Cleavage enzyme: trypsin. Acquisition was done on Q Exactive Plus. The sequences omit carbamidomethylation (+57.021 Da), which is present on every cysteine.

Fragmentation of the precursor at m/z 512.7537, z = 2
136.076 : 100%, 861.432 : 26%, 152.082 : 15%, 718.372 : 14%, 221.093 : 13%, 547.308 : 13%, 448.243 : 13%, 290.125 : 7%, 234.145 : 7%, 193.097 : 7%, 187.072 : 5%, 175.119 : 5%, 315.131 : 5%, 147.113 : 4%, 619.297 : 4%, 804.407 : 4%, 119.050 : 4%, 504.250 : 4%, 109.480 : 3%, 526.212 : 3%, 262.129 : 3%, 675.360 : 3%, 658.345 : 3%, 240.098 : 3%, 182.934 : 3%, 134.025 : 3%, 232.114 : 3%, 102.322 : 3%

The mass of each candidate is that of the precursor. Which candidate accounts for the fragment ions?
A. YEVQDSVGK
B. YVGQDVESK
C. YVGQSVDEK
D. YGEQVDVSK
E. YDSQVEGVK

Candidate D: YGEQVDVSK. In terms of matched b and y ions, the counts are 2 for A, 3 for B, 2 for C, 8 for D and 2 for E.

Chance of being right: 99%
Peak annotations:
- 147.113: y1
- 234.145: y2
- 448.243: y4
- 547.308: y5
- 675.360: y6
- 804.407: y7
- 861.432: y8
- 221.093: b2
- 658.345: y6-NH3
- 193.097: a2
- 187.072: GE internal
- 315.131: GEQ internal
- 136.076: imm(Y)